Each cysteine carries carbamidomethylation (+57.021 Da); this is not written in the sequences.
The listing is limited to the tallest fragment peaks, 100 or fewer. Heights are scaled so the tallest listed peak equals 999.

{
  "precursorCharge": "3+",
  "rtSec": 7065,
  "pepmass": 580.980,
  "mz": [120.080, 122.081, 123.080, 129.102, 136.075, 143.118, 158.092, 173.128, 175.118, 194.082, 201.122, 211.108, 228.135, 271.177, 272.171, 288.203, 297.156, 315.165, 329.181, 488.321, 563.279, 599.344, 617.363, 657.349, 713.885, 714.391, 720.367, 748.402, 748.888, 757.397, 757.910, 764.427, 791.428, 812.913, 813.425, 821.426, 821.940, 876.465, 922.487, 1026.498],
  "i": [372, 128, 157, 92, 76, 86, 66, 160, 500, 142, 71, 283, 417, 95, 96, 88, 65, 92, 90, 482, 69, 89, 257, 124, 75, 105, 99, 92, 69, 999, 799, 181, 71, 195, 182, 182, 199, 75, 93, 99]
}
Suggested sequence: unknown

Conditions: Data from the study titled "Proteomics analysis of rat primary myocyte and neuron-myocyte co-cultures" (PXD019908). The material is from Rattus norvegicus. For digestion, trypsin was used. Run on Q Exactive.